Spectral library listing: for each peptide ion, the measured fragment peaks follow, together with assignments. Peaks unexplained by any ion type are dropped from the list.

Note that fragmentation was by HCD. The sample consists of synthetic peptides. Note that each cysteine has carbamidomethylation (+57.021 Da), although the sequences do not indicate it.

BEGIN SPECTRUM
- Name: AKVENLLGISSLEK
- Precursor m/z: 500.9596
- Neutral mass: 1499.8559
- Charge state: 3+
#Product m/z,Relative,label
129.102,0.26,y1-H2O
130.087,0.06,y1-NH3
143.118,0.27,internal-LG-CO
147.113,0.16,y1
171.113,0.16,internal-LG
173.129,0.10,internal-IS-CO
175.072,0.06,internal-SS
200.140,0.14,b2
201.124,0.09,internal-IS
228.135,0.06,internal-NL
243.133,0.09,internal-LE
258.145,0.25,y2-H2O
270.145,0.25,internal-ISS-H2O
276.155,0.21,y2
288.156,0.09,internal-ISS
343.161,0.12,internal-VEN
345.177,0.07,internal-GISS
389.241,0.12,y3
458.260,0.06,y4-H2O
476.272,0.19,y4
525.269,0.25,b5-NH3
542.292,0.25,b5
563.304,0.61,y5
627.383,0.10,a6
637.367,0.07,b6-H2O
638.352,0.23,b6-NH3
655.378,0.40,b6
676.391,0.11,y6
715.399,0.05,y7-H2O
733.410,1.00,y7
825.483,0.06,b8
846.494,0.10,y8
END SPECTRUM
Reliability: near certain

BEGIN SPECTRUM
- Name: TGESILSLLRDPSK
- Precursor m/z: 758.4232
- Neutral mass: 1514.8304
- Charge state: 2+
#Product m/z,Relative,label
129.102,0.12,y1-H2O
130.087,0.10,y1-NH3
131.082,0.10,a2
147.113,0.20,y1
159.077,0.50,b2
173.128,0.15,internal-SI-CO
185.092,0.07,internal-PS
187.071,0.13,internal-GE
199.072,0.16,internal-ES-H2O
201.123,0.17,internal-SI
216.134,0.07,y2-H2O
217.082,0.19,internal-ES
234.145,0.27,y2
256.093,0.13,internal-GES-H2O
260.124,0.05,a3
270.109,0.09,b3-H2O
274.103,0.18,internal-GES
288.119,0.39,b3
296.197,0.07,internal-SIL-H2O
313.188,0.09,y3-H2O
314.208,0.09,internal-SIL
331.198,0.72,y3
357.141,0.58,b4-H2O
375.151,0.39,b4
385.218,0.05,internal-LRD
446.224,0.08,y4
460.240,0.18,a5
470.225,0.20,b5-H2O
470.308,0.06,internal-SLLR
488.235,0.08,b5
498.306,0.05,internal-LLRD
602.324,0.20,y5
715.410,0.29,y6
828.495,0.26,y7
897.517,0.08,y8-H2O
915.526,1.00,y8
1010.602,0.10,y9-H2O
1011.589,0.11,y9-NH3
1028.610,0.97,y9
1141.694,0.17,y10
1185.648,0.35,b11
1228.727,0.19,y11
END SPECTRUM
Reliability: near certain

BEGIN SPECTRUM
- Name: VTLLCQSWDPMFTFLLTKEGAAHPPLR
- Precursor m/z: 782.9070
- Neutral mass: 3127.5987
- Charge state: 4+
#Product m/z,Relative,label
110.071,0.12,Imm-H
120.081,0.29,Imm-F
159.092,0.13,Imm-W
173.129,0.16,a2
175.119,0.13,y1
183.113,0.14,b2-H2O
199.180,0.17,internal-LL-CO
201.123,0.27,b2
215.139,0.15,internal-TL
227.175,0.11,internal-LL
274.121,0.25,internal-LC
289.096,0.38,internal-CQ
296.197,1.00,b3-H2O
314.207,0.23,b3
328.223,0.12,internal-TLL
376.129,0.16,internal-CQS
399.296,0.16,a4
427.292,0.25,b4
482.308,0.65,y4
588.828,0.16,y11^2
619.367,0.12,y5
645.371,0.24,y12^2
676.036,0.64,y18^3
701.913,0.17,y13^2
714.378,0.25,y19^3
714.713,0.39,y19^3+i
775.450,0.21,y14^2
775.947,0.24,y14^2+i
778.410,0.12,parent-H2O^4
805.416,0.17,y21^3
805.748,0.30,y21^3+i
825.968,0.29,y15^2
826.472,0.35,y15^2+i
848.102,0.16,y22^3
899.505,0.30,y16^2
900.005,0.41,y16^2+i
901.445,0.42,y23^3
947.500,0.12,y9
1013.550,0.98,y18^2
1071.064,0.52,y19^2
1103.513,0.12,b9
1164.104,0.18,y20^2
1164.606,0.32,y20^2+i
1207.621,0.32,y21^2
END SPECTRUM
Reliability: near certain

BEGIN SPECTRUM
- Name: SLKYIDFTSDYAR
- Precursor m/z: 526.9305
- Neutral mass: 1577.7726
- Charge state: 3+
#Product m/z,Relative,label
120.081,0.31,Imm-F
136.076,0.04,Imm-Y
173.128,0.20,a2
175.119,0.03,y1
189.087,0.03,internal-TS
201.123,0.08,b2
203.066,0.03,internal-SD
221.128,0.03,internal-FT-CO
235.107,0.03,internal-YA
246.156,0.05,y2
249.123,0.03,internal-FT
263.102,0.02,internal-DF
306.142,0.09,y5^2
329.218,0.02,b3
347.661,0.04,y6-H2O^2
356.666,0.12,y6^2
360.699,0.06,b6^2
409.219,0.26,y3
421.195,0.03,y7-H2O^2
430.200,0.03,y7^2
434.234,0.03,b7^2
475.752,0.05,b8-H2O^2
478.708,0.03,y8-H2O^2
484.757,0.09,b8^2
492.282,0.05,b4
519.268,0.05,b9-H2O^2
520.276,0.06,internal-KYID
520.927,0.58,parent-H2O^3
524.245,0.37,y4
593.266,0.03,y5-H2O
605.365,0.07,b5
611.277,1.00,y5
616.783,0.02,y10-H2O^2
680.830,0.06,y11-H2O^2
689.834,0.10,y11^2
702.381,0.02,b6-H2O
712.325,0.31,y6
720.392,0.35,b6
859.393,0.05,y7
867.460,0.20,b7
950.498,0.02,b8-H2O
968.507,0.02,b8
END SPECTRUM
Reliability: near certain

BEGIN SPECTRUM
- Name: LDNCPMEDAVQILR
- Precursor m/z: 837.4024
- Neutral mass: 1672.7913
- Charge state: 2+
#Product m/z,Relative,label
133.043,0.02,Imm-C(cam)
175.119,0.07,y1
201.123,0.02,a2
229.118,0.04,b2
247.086,0.03,internal-NC-CO
275.080,0.07,internal-NC
288.203,0.08,y2
325.151,0.04,b3-H2O
343.161,0.12,b3
390.107,0.04,internal-DNC
401.288,0.07,y3
475.195,0.08,a4
486.168,0.03,b4-NH3
503.191,0.18,b4
529.346,0.11,y4
586.313,0.12,y10^2
628.415,0.05,y5
657.317,0.02,y11-H2O^2
657.817,0.02,y11-NH3^2
666.326,0.17,y11^2
699.450,0.08,y6
723.345,0.02,y12^2
814.479,0.15,y7
828.890,0.07,parent-NH3^2
843.298,0.02,b7-NH3
943.517,0.13,y8
1074.558,0.08,y9
1154.586,0.02,y10-NH3
1171.613,1.00,y10
1331.642,0.06,y11
END SPECTRUM
Reliability: near certain

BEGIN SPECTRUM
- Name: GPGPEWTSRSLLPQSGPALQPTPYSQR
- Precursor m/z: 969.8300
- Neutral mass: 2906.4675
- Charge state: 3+
#Product m/z,Relative,label
127.087,0.04,a2
155.081,0.03,b2
226.119,0.09,internal-PQ
313.151,0.07,internal-PQS
370.172,0.03,internal-PQSG
390.210,0.03,y3
410.239,0.04,internal-PALQ
424.716,0.04,y7^2
426.234,0.03,internal-LPQS
438.199,0.03,b5
479.740,0.04,y8-H2O^2
538.261,0.04,internal-PQSGPA
584.792,0.04,b11^2
629.332,0.08,y11^2
641.332,0.08,b12^2
650.325,0.17,y5
657.843,0.03,y12^2
689.861,0.03,b13^2
751.369,0.04,y6
753.890,0.05,b14^2
797.402,0.04,b15^2
804.911,0.03,y15-H2O^2
805.405,0.08,y15-NH3^2
813.915,0.40,y15^2
816.909,0.04,b16-H2O^2
825.913,0.05,b16^2
848.426,1.00,y7
870.460,0.03,y16^2
900.953,0.03,b18-H2O^2
909.960,0.11,b18^2
959.461,0.07,y8-NH3
963.827,0.05,parent-H2O^3
966.502,0.09,b19^2
976.484,0.29,y8
1022.026,0.05,b20-NH3^2
1030.530,0.11,b20^2
1089.568,0.12,y9
1142.607,0.08,y21^2
1160.606,0.03,y10
1168.574,0.09,b11
1235.646,0.05,y22^2
1236.146,0.08,y22^2+i
1253.665,0.07,a12
1257.658,0.15,y11
1281.658,0.54,b12
1314.678,0.09,y12
1377.203,0.06,y25^2
1401.711,0.12,y13
1506.771,0.05,b14
1593.805,0.03,b15
1626.824,0.08,y15
1650.820,0.06,b16
END SPECTRUM
Reliability: near certain